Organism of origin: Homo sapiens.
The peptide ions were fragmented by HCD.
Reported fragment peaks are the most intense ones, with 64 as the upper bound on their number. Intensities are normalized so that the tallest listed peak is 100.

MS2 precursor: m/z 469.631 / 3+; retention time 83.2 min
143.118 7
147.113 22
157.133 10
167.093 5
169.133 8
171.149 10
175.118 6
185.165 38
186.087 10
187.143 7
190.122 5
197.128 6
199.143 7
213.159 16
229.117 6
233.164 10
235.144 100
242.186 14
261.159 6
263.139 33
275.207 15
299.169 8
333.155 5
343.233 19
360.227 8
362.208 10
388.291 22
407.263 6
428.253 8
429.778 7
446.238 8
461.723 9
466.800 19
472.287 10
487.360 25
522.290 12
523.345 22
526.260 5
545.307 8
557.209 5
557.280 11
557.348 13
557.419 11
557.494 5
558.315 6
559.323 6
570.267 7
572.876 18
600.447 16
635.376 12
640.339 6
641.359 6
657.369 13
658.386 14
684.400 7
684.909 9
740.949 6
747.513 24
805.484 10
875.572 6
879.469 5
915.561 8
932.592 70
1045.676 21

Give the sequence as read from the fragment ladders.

The uncharged mass of the precursor at m/z 469.631 (3+) is 1405.871 Da.

With water plus a proton (19.018) as the starting point, the y ladder from the C-terminus reads:
y1 147.113: +128.095 = K
y2 275.207: +128.094 = K
y3 388.291: +113.084 = L/I
y4 487.360: +99.069 = V
y5 600.447: +113.087 = L/I
y6 747.513: +147.066 = F
y7 875.572: +128.059 = Q
y8 932.592: +57.020 = G
y9 1045.676: +113.084 = L/I
Taking the last y ion from MH+ leaves 361.20 = a gap, not read here

The b-ion series, read from the N-terminus, with a start of 1.007 (one proton):
b2 263.139: +262.132 = a gap that could be V + Y
b3 362.208: +99.069 = V

What the steps support is {262.132}VLGQFLVLKK; they leave the rest open. I and L are not distinguished.

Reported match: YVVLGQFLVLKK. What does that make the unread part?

The gap of 262.132 is YV, calculated 262.132.
The whole peptide comes to 1405.870 Da, against 1405.871 measured.

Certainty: 99%
Matched peaks: 235.14 = a2, 932.59 = y8, 185.17 = int VL-CO, 263.14 = b2, 487.36 = y4, 747.51 = y6, 523.35 = y9^2, 147.11 = y1, 388.29 = y3, 1045.68 = y9, 466.80 = y8^2, 572.88 = y10^2, 600.45 = y5, 213.16 = int VL, 275.21 = y2, 242.19 = int LK, 362.21 = b3, 171.15 = int VV-CO, 233.16 = int FL-CO, 186.09 = int GQ, 360.23 = int FLV, 915.56 = y8-NH3, 299.17 = int LGQ, 446.24 = int LGQF, 199.14 = int VV, 429.78 = y7-NH3^2, 875.57 = y7, 261.16 = int FL, 333.16 = int GQF